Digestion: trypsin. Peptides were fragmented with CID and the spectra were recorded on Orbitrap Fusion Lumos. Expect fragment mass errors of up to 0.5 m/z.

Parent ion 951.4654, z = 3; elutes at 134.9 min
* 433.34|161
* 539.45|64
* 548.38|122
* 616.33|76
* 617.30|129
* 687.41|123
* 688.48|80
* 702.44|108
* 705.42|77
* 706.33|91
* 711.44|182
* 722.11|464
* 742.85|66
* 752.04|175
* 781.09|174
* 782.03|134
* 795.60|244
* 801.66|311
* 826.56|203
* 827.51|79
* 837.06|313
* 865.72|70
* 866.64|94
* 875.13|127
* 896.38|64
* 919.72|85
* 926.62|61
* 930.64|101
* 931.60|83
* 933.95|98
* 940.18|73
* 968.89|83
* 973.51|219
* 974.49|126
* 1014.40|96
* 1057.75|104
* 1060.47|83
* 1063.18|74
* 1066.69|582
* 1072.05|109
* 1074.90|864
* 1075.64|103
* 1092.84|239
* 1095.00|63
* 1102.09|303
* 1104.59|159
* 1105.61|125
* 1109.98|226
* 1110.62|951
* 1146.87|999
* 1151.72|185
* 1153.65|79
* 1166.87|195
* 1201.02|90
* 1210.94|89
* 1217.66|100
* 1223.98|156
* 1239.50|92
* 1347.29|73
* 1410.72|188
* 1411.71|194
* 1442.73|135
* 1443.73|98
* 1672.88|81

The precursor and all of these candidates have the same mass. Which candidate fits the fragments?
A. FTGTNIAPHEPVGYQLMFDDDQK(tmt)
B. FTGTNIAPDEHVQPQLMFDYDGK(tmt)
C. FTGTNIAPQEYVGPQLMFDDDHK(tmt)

FTGTNIAPDEHVQPQLMFDYDGK(tmt), option B. The number of matched b and y ions is 8 for A, 21 for B and 7 for C.

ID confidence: very high
Fragment ions:
y16^2+	1074.90
y10^2+	722.11
y17^2+	1109.98
y6	973.51
y5 or y12-H2O^2+	826.56
y18^2+	1166.87
b13 isotope	1411.71
b13	1410.72
y4	711.44
y2	433.34
y7	1104.59
y19^2+	1223.98
y10	1442.73
b6-NH3	617.30
b16^2+	875.13
y6 isotope	974.49
y7 isotope	1105.61
b7-H2O	687.41
y3	548.38
y8	1217.66
y10 isotope	1443.73
b18^2+	1014.40
b22^2+	1239.50
b13^2+	706.33
b21^2+	1210.94
y14^2+	968.89
b7	705.42
b6-H2O	616.33